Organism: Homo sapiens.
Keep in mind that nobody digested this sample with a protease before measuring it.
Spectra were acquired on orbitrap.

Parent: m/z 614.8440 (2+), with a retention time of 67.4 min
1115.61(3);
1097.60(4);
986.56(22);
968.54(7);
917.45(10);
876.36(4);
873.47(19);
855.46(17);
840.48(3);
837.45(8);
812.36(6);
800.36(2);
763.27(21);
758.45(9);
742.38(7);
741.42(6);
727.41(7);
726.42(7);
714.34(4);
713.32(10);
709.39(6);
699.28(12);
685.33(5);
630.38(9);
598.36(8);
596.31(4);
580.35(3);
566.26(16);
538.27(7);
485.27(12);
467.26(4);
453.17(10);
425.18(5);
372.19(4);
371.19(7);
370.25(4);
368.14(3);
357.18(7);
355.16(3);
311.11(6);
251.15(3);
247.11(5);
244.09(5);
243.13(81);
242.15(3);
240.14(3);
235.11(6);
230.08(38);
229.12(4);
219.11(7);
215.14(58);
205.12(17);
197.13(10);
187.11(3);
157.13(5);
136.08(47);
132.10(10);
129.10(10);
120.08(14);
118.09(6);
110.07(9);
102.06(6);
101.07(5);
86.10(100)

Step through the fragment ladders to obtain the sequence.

The precursor at m/z 614.8440 with charge 2+ has a neutral mass of 1227.673 Da.

y series, C-terminal residue first, counted from water plus a proton (19.018):
y1 132.10: +113.08 = L/I
y? 630.38: +498.28 = a gap, not read here
y? 758.45: +128.07 = Q
y? 873.47: +115.02 = D
y? 986.56: +113.09 = L/I
y? 1115.61: +129.05 = E
Subtract the last y ion from the whole peptide (MH+): 113.07 = L/I

The b series goes from the N-terminus, and its starting value is a proton (1.007):
b2 243.13: +242.12 = perhaps E + L/I, or K + N (order unknown)
b? 727.41: +484.28 = a gap, not read here
b? 840.48: +113.07 = L/I
b? 968.54: +128.06 = Q
b? 1097.60: +129.06 = E
Last b -> MH+ - H2O (whole peptide): 113.07 = L/I

From b 727.41, y 630.38 and the neutral mass: 128.10 = K

The spectrum matches IEIDQKLQEI, whose calculated mass is 1227.671 Da. These steps cannot tell L from I.

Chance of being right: 0.99
Ions assigned: 132.10 (y1 +I); 630.38 (y5); 758.45 (y6 +Q); 873.47 (y7 +D); 986.56 (y8 +I); 1115.61 (y9 +E); 243.13 (b2 +IE); 727.41 (b6); 840.48 (b7 +L); 968.54 (b8 +Q); 1097.60 (b9 +E); 371.19 (y3-18); 741.42 (y6-17); 855.46 (y7-18); 485.27 (y8-17^2); 709.39 (b6-18); 215.14 (a2); 229.12 (internal ID); 242.15 (internal LQ); 244.09 (internal DQ); 357.18 (internal IDQ); 370.25 (internal QKL); 372.19 (internal DQK); 86.10 (immonium L/I); 101.07 (immonium Q); 102.06 (immonium E)